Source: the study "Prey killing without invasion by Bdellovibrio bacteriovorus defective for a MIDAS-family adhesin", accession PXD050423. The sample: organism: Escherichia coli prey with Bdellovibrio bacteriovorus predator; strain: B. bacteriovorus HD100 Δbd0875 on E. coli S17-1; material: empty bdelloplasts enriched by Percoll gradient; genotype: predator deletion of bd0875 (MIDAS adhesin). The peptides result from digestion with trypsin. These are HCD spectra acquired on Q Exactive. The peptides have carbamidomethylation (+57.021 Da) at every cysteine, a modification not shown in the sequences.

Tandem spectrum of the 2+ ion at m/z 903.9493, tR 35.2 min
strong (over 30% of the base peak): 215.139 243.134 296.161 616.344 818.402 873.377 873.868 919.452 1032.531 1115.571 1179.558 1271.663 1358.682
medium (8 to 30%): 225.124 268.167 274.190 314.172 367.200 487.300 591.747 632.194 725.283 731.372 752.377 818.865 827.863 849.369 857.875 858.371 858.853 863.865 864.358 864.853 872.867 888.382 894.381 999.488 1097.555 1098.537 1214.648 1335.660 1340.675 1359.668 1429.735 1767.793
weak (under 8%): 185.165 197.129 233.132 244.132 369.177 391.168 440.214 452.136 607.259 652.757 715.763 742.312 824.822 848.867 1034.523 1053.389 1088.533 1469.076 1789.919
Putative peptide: ELAASGVM[+15.9949]LTSDENVVR
Confidence: 99%
Lower-ranked matches: none in contention
Mods: oxidation on M8
Formula: C74H127N21O29S
Theoretical neutral mass: 1805.8829 Da
Mass error: +0.6 ppm
Intensity explained: 55%
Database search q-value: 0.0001
Identified fragments:
y2	274.190
y4	487.300
y5	616.344
y6	731.372
y7	818.402
y8	919.452
y9	1032.531
y12	1335.660
b2	243.134
b3	314.172
y10-64	1115.571
y11-64	1214.648
y12-64	1271.663
y14-64	1429.735
b2-18	225.124
b3-18	296.161
b4-18	367.200
a2	215.139
int. SGV	244.132
int. SGVM[+15.9949]	391.168